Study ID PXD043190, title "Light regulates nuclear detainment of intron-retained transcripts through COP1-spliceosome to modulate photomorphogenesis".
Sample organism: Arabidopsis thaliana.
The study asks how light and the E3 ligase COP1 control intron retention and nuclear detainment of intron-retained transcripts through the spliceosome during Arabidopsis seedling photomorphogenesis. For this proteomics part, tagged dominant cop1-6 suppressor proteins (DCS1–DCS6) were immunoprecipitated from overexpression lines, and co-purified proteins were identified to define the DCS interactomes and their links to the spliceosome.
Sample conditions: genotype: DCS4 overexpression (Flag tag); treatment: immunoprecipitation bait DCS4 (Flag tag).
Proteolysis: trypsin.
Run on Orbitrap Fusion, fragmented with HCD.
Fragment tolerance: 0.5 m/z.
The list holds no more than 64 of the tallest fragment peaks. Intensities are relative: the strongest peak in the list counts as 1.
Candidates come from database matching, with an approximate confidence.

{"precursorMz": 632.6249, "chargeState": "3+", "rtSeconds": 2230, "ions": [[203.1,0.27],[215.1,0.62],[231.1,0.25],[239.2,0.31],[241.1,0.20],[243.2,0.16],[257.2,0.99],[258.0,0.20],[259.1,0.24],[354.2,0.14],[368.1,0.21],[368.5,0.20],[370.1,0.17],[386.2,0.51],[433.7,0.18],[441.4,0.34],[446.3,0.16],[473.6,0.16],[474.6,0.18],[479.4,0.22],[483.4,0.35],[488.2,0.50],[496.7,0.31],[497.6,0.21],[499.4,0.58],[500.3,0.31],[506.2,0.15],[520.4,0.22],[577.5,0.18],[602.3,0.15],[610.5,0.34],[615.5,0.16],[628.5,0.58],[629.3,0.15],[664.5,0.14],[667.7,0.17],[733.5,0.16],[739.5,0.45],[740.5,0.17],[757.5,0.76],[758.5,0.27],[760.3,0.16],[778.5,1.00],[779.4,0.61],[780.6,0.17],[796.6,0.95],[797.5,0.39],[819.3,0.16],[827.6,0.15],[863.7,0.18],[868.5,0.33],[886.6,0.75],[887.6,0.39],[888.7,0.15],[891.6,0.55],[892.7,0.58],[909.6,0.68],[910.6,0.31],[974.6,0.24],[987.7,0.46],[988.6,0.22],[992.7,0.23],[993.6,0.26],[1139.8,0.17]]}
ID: ELGTHGSNLTEEELETH, 99%
Modified residues: none
Theoretical neutral mass: 1894.8545 Da
Precursor error: -0.8 ppm
Bond coverage: 9 of 16
Fragment matches: 257.2 -> y(2), 386.2 -> y(3), 499.4 -> y(4), 628.5 -> y(5), 757.5 -> y(6), 886.6 -> y(7), 987.7 -> y(8), 827.6 -> y(15)++, 243.2 -> b(2), 796.6 -> b(8), 909.6 -> b(9), 506.2 -> b(10)++, 1139.8 -> b(11), 520.4 -> b(5)-H2O, 577.5 -> b(6)-H2O, 664.5 -> b(7)-H2O, 446.3 -> b(9)-H2O++, 215.1 -> a(2), 629.3 -> y(5) iso1, 758.5 -> y(6) iso1, 797.5 -> b(8) iso1, 887.6 -> y(7) iso1, 910.6 -> b(9) iso1, 988.6 -> y(8) iso1